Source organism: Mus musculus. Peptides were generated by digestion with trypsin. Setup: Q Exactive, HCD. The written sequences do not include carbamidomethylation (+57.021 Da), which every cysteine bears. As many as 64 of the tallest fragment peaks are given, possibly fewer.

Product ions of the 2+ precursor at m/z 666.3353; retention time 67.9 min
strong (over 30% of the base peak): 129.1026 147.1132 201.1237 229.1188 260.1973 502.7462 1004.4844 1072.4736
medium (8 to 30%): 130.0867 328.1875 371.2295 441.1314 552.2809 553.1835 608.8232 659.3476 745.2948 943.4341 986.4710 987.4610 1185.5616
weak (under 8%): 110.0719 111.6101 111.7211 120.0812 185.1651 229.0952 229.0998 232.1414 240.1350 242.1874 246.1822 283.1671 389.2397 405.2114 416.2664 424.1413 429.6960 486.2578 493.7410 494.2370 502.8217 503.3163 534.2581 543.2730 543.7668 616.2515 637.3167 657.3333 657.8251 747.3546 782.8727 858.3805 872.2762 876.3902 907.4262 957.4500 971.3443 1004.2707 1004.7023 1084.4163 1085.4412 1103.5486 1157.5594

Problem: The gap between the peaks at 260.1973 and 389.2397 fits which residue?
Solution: Difference 129.0424, in line with glutamate (E) (residue mass 129.0426).

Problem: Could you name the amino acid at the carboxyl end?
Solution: Residue: lysine (K).

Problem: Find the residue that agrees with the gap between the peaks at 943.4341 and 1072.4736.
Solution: The gap comes to 129.0395. The residue that fits is glutamate (E), residue mass 129.0426.

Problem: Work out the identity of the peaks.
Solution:
* 129.1026 = y1-H2O
* 130.0867 = y1-NH3
* 147.1132 = y1
* 201.1237 = a2
* 229.1188 = b2
* 242.1874 = y2-H2O
* 260.1973 = y2
* 328.1875 = b3
* 371.2295 = y3-H2O
* 389.2397 = y3
* 486.2578 = y4-H2O
* 493.7410 = y8-H2O^2
* 494.2370 = y8-NH3^2
* 502.7462 = y8^2
* 543.2730 = y9-H2O^2
* 543.7668 = y9-NH3^2
* 552.2809 = y9^2
* 608.8232 = y10^2
* 616.2515 = int PSRCD
* 657.3333 = precursor-H2O^2
* 657.8251 = precursor-NH3^2
* 745.2948 = int PSRCDE
* 907.4262 = y7
* 943.4341 = b8
* 986.4710 = y8-H2O
* 987.4610 = y8-NH3
* 1004.4844 = y8
* 1072.4736 = b9
* 1103.5486 = y9
* 1157.5594 = a10
* 1185.5616 = b10

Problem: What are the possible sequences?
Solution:
* DLVPSRCDELK (confidence 99%)

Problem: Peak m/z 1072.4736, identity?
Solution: m/z 1072.4736 is labelled b9, which refers to the first 9 residues (DLVPSRCDE), charge 1+.

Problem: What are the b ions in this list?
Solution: b2, b3, b8, b9 and b10.